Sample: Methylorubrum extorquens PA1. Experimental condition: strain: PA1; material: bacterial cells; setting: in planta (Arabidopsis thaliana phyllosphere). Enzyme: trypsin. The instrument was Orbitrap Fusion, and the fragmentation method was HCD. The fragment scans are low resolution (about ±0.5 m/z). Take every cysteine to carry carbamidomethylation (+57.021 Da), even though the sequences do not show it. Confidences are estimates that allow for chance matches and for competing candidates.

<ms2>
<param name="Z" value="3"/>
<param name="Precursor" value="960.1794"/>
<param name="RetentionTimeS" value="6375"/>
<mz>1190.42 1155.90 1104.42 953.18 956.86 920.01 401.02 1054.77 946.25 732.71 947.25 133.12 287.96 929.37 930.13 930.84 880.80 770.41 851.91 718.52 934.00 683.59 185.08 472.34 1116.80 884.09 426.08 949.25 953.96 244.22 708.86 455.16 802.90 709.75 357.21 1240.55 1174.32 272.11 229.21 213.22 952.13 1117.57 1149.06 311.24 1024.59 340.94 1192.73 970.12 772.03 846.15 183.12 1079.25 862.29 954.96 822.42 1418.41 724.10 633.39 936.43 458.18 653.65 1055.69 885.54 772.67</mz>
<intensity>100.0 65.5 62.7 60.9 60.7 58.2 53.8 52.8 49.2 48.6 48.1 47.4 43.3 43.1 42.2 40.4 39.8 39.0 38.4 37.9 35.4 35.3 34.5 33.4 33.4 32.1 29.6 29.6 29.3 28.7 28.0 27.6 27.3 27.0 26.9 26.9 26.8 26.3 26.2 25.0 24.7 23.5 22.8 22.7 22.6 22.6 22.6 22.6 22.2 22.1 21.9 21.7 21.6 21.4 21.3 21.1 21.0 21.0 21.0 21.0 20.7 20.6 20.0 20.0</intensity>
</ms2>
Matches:
1. LDGDVATVGITAHAAEQLGDLVFVELPK | 90%
PTMs: none
Share of listed intensity explained: 21%
Backbone bonds with an ion: 9 of 27
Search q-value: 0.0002
From protein: Glycine cleavage system H protein (gcvH, A9W103)
Neutral mass: 2877.516 Da
Order not fixed by the main ion series: L1-D2, G3-V5, G9-L18, G19-V22, F23-E25, P27-K28
Matched peaks:
- 229.21: b2
- 244.22: y2
- 357.21: y3
- 732.71: y6
- 770.41: y22 3+
- 1024.59: b21 2+ or b11-H2O
- 1054.77: y20 2+
- 1104.42: y21 2+
- 1116.80: y10
- 1190.42: y23 2+